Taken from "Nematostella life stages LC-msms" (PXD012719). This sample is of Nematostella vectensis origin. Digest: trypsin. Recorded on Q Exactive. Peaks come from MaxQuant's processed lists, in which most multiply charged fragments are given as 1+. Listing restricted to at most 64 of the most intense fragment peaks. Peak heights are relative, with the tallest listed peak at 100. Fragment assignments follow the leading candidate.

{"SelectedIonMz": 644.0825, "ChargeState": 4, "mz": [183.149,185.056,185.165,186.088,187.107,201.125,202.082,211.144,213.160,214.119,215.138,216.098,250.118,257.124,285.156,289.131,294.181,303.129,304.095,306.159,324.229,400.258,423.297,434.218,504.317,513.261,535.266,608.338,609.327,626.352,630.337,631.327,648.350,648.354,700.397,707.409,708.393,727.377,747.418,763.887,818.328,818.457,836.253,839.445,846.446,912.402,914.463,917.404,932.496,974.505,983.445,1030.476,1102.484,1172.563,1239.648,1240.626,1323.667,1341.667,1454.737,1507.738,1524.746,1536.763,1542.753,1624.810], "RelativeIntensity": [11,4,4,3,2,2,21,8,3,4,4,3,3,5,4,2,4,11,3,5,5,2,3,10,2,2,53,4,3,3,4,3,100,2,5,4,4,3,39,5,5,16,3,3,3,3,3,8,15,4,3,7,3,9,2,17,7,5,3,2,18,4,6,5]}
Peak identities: 648.350 y5, 535.266 y4, 747.418 y6, 202.082 b2, 1524.746 b15-18, 818.457 y7, 932.496 y8, 303.129 b3, 183.149 internal-PI-28, 434.218 y3, 211.144 internal-PI, 1542.753 b15, 306.159 y2, 324.229 internal-PIL, 285.156 internal-VNA, 608.338 b6-18, 185.056 b2-17, 708.393 b7-17, 185.165 internal-LV-28, 215.138 internal-LT, 707.409 b7-18, 214.119 internal-VN, 630.337 y5-18, 186.088 internal-NA, 609.327 b6-17, 304.095 internal-MGD, 213.160 internal-LV, 423.297 internal-PILV, 626.352 b6, 631.327 y5-17, 216.098 internal-NT, 289.131 y2-17, 1239.648 b12, 513.261 b5
Match: SNTPILVDGKDVMGDVNAVLTQMR 99%
Modifications: none | Molecular formula: C108H185N31O37S2 | Calculated mass: 2572.2989 Da | Intensity explained: 74% | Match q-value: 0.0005 | Source protein: Glucose-6-phosphate isomerase (NEMVEDRAFT_v1g189712, A7SGU1) | Order not shown by the fragments: S1-N2, P4-I5, V7-V12, M13-D15, M23-R24